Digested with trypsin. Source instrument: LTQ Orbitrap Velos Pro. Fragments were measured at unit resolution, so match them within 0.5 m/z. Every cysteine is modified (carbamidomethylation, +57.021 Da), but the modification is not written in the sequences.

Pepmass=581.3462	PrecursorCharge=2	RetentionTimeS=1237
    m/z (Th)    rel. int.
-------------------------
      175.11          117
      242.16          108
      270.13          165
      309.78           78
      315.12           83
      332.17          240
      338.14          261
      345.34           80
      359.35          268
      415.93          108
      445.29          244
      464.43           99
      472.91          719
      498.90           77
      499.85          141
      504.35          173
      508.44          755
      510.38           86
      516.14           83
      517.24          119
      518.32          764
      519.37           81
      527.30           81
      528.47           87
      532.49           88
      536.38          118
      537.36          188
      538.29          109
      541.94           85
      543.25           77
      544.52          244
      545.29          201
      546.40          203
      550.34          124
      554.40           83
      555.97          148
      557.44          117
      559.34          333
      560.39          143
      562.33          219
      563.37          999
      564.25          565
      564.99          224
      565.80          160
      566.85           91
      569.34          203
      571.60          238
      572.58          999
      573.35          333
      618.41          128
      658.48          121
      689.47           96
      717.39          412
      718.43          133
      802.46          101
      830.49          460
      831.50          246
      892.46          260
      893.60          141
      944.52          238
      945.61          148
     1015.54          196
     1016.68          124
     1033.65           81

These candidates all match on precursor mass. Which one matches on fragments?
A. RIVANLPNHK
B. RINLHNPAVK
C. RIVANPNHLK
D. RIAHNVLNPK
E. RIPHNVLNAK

Answer E: RIPHNVLNAK. b and y ions matched in the spectrum: 5 for A, 5 for B, 5 for C, 4 for D and 17 for E.

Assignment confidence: 0.99
Assignments: 242.16 a(2), 270.13 b(2), 309.78 b(5)^2+, 315.12 y(3)-NH3, 332.17 y(3), 445.29 y(4), 472.91 b(8)^2+, 504.35 b(4), 508.44 b(9)^2+, 527.30 y(5)-NH3, 572.58 prec-H2O^2+, 618.41 b(5), 658.48 y(6), 717.39 b(6), 718.43 b(6) isotope, 802.46 a(7), 830.49 b(7), 831.50 b(7) isotope, 892.46 y(8), 893.60 y(8) isotope, 944.52 b(8), 945.61 b(8) isotope, 1015.54 b(9), 1016.68 b(9) isotope